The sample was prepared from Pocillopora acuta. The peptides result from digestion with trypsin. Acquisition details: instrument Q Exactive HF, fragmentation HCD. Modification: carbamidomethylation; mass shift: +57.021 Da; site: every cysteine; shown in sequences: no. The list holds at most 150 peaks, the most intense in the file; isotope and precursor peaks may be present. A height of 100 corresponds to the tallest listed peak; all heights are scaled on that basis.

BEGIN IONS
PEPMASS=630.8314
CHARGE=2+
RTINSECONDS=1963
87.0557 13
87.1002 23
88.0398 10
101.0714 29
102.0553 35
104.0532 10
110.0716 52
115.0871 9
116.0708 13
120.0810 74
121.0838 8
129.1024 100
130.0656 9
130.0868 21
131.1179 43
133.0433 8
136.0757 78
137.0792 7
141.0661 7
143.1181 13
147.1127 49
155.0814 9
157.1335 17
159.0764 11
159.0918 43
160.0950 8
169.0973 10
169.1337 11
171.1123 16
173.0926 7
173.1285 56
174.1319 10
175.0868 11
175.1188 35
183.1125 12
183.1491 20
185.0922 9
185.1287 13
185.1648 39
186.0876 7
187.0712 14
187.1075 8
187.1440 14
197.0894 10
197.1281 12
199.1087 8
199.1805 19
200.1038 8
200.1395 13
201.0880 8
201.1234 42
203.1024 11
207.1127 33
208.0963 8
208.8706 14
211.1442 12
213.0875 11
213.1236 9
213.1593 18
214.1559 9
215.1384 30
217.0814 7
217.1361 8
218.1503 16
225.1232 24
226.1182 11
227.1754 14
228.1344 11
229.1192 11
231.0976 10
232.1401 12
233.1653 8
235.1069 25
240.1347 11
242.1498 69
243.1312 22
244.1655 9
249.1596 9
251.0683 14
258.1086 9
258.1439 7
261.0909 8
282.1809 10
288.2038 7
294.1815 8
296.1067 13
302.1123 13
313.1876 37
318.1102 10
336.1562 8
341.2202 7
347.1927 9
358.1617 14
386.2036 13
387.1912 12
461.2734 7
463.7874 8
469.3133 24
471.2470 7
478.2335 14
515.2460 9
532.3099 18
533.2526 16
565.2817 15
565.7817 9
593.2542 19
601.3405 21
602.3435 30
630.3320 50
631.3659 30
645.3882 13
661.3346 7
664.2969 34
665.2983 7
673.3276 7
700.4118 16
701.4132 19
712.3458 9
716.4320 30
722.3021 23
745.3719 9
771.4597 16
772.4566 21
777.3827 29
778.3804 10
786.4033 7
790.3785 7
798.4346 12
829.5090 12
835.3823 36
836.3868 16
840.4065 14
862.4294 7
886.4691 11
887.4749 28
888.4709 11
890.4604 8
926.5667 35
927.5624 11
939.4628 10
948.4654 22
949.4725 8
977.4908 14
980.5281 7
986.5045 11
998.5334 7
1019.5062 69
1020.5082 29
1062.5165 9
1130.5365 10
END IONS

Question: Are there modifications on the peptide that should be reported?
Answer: No modification to report.

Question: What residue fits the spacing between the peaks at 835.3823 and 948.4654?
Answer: The gap comes to 113.0831. The residue that fits is leucine or isoleucine (L/I), residue mass 113.0841.

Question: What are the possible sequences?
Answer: LQALLEDMEAK, 0.99

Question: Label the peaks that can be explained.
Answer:
y1 +K: 147.1127
y2 +A: 218.1503
y3 +E: 347.1927
y4 +M: 478.2335
y5 +D: 593.2542
y6 +E: 722.3021
y7 +L: 835.3823
y8 +L: 948.4654
y9 +A: 1019.5062
b2 +LQ: 242.1498
b3 +A: 313.1876
y1-H2O: 129.1024
y1-NH3: 130.0868
y2-H2O: 200.1395
y2-NH3: 201.1234
y10-NH3: 1130.5365
y10-H2O++: 565.2817
b2-NH3: 225.1232
a2: 214.1559
LED internal: 358.1617
LLED internal: 471.2470
imm D: 88.0398
imm Q: 101.0714
imm E: 102.0553
imm M: 104.0532
y10-H2O++ isotope: 565.7817
y7 isotope: 836.3868
y8 isotope: 949.4725
y9 isotope: 1020.5082

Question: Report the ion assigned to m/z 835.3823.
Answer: m/z 835.3823 corresponds to y7, i.e. the last 7 residues (LEDMEAK), charge 1+.